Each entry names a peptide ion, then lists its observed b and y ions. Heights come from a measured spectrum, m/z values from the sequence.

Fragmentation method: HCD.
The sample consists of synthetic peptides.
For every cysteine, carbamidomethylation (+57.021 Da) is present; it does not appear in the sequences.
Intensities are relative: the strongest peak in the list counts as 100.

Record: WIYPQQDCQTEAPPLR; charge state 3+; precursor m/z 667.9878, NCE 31
175.119 | 72 (y1)
241.658 | 11 (y4²⁺)
300.171 | 93 (b2)
385.256 | 28 (y3)
463.234 | 11 (b3)
482.309 | 100 (y4)
536.266 | 3 (y9²⁺)
553.346 | 35 (y5)
682.388 | 35 (y6)
688.345 | 18 (b5)
770.365 | 10 (y13²⁺)
783.436 | 48 (y7)
816.404 | 12 (b6)
911.495 | 15 (y8)
1071.525 | 16 (y9)

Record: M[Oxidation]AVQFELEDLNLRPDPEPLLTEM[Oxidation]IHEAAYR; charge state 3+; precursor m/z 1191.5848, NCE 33
175.119 | 33 (y1)
219.080 | 76 (b2)
318.148 | 100 (b3)
446.207 | 14 (b4)
480.257 | 11 (y4)
780.398 | 16 (y13²⁺)
1192.555 | 31 (b10)
1490.740 | 20 (y25²⁺)
1559.789 | 15 (y13)
1564.274 | 18 (y26²⁺)
1785.884 | 25 (y15)

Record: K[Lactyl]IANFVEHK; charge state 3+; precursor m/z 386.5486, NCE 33
142.589 | 4 (y2²⁺)
147.113 | 72 (y1)
207.111 | 29 (y3²⁺)
284.172 | 100 (y2)
314.207 | 95 (b2)
330.179 | 6 (y5²⁺)
385.245 | 63 (b3)
387.201 | 17 (y6²⁺)
413.214 | 74 (y3)
422.719 | 7 (y7²⁺)
499.287 | 48 (b4)
512.283 | 52 (y4)
646.356 | 39 (b5)
659.351 | 13 (y5)
773.394 | 9 (y6)
844.431 | 16 (y7)

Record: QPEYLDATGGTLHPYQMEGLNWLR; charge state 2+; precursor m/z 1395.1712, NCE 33
175.119 | 100 (y1)
288.203 | 51 (y2)
474.282 | 38 (y3)
588.325 | 38 (y4)
758.431 | 92 (y6)
887.473 | 32 (y7)

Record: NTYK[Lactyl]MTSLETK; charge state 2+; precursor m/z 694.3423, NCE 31
147.113 | 20 (y1)
216.098 | 56 (b2)
248.160 | 47 (y2)
377.203 | 15 (y3)
379.161 | 15 (b3)
405.207 | 4 (y7²⁺)
490.287 | 11 (y4)
505.265 | 11 (y8²⁺)
577.319 | 20 (y5)
579.277 | 7 (b4)
586.797 | 14 (y9²⁺)
621.290 | 1 (b10²⁺)
637.321 | 3 (y10²⁺)
678.367 | 62 (y6)
710.318 | 1 (b5)
809.407 | 100 (y7)
1009.523 | 70 (y8)
1140.524 | 1 (b9)
1172.587 | 40 (y9)
1241.572 | 1 (b10)
1273.634 | 1 (y10)

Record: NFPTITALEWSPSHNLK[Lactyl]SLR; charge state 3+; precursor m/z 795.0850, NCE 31
175.119 | 17 (y1)
262.119 | 83 (b2)
288.203 | 11 (y2)
359.171 | 28 (b3)
375.235 | 18 (y3)
460.219 | 8 (b4)
470.272 | 15 (y7²⁺)
513.788 | 9 (y8²⁺)
562.315 | 44 (y9²⁺)
575.351 | 7 (y4)
605.831 | 32 (y10²⁺)
688.435 | 6 (y5)
698.870 | 28 (y11²⁺)
763.392 | 11 (y12²⁺)
802.478 | 22 (y6)
819.934 | 35 (y13²⁺)
855.452 | 50 (y14²⁺)
905.976 | 82 (y15²⁺)
939.537 | 15 (y7)
962.518 | 16 (y16²⁺)
1013.042 | 28 (y17²⁺)
1026.569 | 14 (y8)
1061.568 | 75 (y18²⁺)
1123.622 | 95 (y9)
1210.654 | 100 (y10)
1396.733 | 27 (y11)
1525.776 | 25 (y12)
1638.860 | 3 (y13)
1709.897 | 3 (y14)

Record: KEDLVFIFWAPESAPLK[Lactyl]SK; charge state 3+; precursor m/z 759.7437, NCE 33
147.113 | 10 (y1)
187.090 | 9 (b3²⁺)
234.145 | 10 (y2)
258.145 | 5 (b2)
322.703 | 5 (y5²⁺)
434.261 | 17 (y3)
514.785 | 52 (y9²⁺)
547.345 | 3 (y4)
550.303 | 4 (y10²⁺)
585.324 | 13 (b5)
644.398 | 74 (y5)
715.435 | 17 (y6)
732.393 | 25 (b6)
802.467 | 56 (y7)
845.477 | 37 (b7)
931.509 | 23 (y8)
992.545 | 55 (b8)
1010.543 | 8 (y17²⁺)
1028.562 | 100 (y9)
1099.599 | 13 (y10)
1178.625 | 8 (b9)
1249.662 | 12 (b10)
1285.679 | 3 (y11)

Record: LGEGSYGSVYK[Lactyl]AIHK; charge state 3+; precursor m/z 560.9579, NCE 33
147.113 | 20 (y1)
171.113 | 42 (b2)
284.172 | 52 (y2)
300.155 | 7 (b3)
334.708 | 2 (y5²⁺)
357.177 | 2 (b4)
397.256 | 19 (y3)
416.240 | 11 (y6²⁺)
444.209 | 2 (b5)
465.774 | 6 (y7²⁺)
468.293 | 38 (y4)
509.290 | 5 (y8²⁺)
537.801 | 20 (y9²⁺)
619.332 | 15 (y10²⁺)
662.848 | 6 (y11²⁺)
664.294 | 1 (b7)
668.409 | 49 (y5)
691.359 | 12 (y12²⁺)
751.326 | 2 (b8)
755.880 | 3 (y13²⁺)
784.391 | 13 (y14²⁺)
831.472 | 100 (y6)
930.541 | 34 (y7)
1013.457 | 1 (b10)
1017.573 | 31 (y8)
1074.594 | 80 (y9)
1237.658 | 22 (y10)
1324.690 | 3 (y11)
1381.711 | 5 (y12)

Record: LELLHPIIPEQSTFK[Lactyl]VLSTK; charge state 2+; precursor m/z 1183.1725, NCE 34
147.113 | 16 (y1)
243.134 | 76 (b2)
248.160 | 20 (y2)
335.193 | 37 (y3)
356.218 | 92 (b3)
448.277 | 33 (y4)
469.302 | 13 (b4)
547.345 | 22 (y5)
606.361 | 100 (b5)
703.414 | 18 (b6)
718.885 | 11 (y12²⁺)
747.461 | 14 (y6)
816.498 | 40 (b7)
929.582 | 58 (b8)
995.577 | 11 (y8)
1082.609 | 13 (y9)
1436.763 | 83 (y12)
1549.847 | 15 (y13)
1618.884 | 11 (b14)
1759.984 | 60 (y15)
1819.000 | 9 (b15)

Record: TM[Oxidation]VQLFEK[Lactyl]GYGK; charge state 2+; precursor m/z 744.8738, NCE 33
147.113 | 9 (y1)
204.134 | 20 (y2)
249.090 | 100 (b2)
348.159 | 28 (b3)
367.198 | 24 (y3)
424.219 | 40 (y4)
476.217 | 13 (b4)
507.269 | 4 (y8²⁺)
571.298 | 3 (y9²⁺)
589.301 | 5 (b5)
624.335 | 39 (y5)
736.370 | 2 (b6)
753.378 | 27 (y6)
900.446 | 57 (y7)
1013.530 | 59 (y8)
1141.589 | 36 (y9)
1240.657 | 61 (y10)

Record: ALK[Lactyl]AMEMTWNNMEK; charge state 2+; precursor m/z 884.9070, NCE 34
147.113 | 100 (y1)
185.128 | 31 (b2)
385.245 | 90 (b3)
456.282 | 23 (b4)
521.239 | 30 (y4)
635.282 | 23 (y5)
821.361 | 47 (y6)
922.409 | 32 (y7)
1053.449 | 28 (y8)
1182.492 | 41 (y9)
1248.575 | 26 (b10)
1313.532 | 23 (y10)
1384.569 | 45 (y11)

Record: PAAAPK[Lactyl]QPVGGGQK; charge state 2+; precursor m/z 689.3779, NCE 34
147.113 | 3 (y1)
169.097 | 35 (b2)
240.134 | 83 (b3)
275.171 | 1 (y2)
311.171 | 32 (b4)
332.193 | 1 (y3)
389.214 | 4 (y4)
408.224 | 2 (b5)
446.236 | 21 (y5)
534.296 | 37 (y10²⁺)
545.304 | 2 (y6)
569.814 | 5 (y11²⁺)
608.340 | 3 (b6)
642.357 | 63 (y7)
736.399 | 6 (b7)
770.416 | 9 (y8)
970.532 | 7 (y9)
1067.584 | 100 (y10)
1138.621 | 17 (y11)
1209.659 | 11 (y12)
1280.696 | 6 (y13)